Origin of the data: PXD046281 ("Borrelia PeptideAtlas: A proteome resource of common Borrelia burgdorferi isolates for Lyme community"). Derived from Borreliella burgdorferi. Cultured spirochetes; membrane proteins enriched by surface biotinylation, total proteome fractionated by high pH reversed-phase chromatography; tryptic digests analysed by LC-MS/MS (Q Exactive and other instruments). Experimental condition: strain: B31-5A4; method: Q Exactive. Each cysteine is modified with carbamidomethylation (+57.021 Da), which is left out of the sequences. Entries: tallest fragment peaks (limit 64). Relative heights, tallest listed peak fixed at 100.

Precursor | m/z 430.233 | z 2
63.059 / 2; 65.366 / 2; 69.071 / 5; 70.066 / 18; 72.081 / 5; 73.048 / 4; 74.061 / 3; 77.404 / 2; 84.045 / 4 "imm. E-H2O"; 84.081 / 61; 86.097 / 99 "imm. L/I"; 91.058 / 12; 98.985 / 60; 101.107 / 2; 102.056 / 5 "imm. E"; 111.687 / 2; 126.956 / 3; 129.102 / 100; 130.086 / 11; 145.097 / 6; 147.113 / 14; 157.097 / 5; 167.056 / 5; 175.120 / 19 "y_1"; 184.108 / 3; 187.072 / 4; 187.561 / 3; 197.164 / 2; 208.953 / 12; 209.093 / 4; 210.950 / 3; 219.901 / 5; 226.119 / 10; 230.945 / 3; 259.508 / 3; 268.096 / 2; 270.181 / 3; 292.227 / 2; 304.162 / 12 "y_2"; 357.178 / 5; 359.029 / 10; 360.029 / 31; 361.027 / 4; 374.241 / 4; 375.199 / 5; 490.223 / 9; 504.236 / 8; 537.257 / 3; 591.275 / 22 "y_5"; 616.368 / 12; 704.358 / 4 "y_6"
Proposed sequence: (+42.01)-ILASEER (almost certain)
PTMs: acetylation on the N-terminus | Intensity explained: 26% | Cleavages seen: 4 of 6 | Residues whose order the peaks leave open: A3-E5